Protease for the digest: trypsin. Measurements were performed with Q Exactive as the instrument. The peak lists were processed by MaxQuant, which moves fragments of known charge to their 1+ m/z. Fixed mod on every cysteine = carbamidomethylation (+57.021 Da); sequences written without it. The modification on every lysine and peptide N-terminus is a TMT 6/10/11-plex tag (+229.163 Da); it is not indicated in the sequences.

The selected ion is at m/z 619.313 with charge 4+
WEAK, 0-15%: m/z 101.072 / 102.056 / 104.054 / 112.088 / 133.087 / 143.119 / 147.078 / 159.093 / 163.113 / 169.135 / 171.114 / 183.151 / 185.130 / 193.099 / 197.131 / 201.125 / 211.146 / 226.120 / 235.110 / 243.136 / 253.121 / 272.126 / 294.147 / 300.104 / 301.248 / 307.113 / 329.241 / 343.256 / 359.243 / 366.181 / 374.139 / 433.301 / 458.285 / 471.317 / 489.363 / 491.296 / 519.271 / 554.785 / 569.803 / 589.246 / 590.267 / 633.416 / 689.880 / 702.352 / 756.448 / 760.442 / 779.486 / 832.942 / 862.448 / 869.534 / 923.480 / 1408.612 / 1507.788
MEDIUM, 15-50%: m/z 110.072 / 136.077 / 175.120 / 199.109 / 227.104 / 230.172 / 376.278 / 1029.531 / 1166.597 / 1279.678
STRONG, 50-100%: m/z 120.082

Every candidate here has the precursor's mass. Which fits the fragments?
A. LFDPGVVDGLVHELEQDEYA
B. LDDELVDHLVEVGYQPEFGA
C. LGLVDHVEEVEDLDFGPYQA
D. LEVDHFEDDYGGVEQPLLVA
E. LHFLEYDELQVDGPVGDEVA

Answer: B
Matched fragment ions of the b and y series: 2 for A, 10 for B, 1 for C, 1 for D and 1 for E.

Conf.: 99%
Assignments: 101.07 imm Q, 102.06 imm E, 110.07 imm H, 120.08 imm F, 136.08 imm Y, 147.08 y2, 199.11 internal-PE-CO, 226.12 internal-QP, 227.10 internal-PE, 230.17 cleaved tag, 243.14 internal-EL, 294.15 y3, 343.26 b1, 366.18 internal-DHL, 458.29 b2, 689.88 b10++, 702.35 b4, 1029.53 b7, 1166.60 b8, 1279.68 b9, 1507.79 b11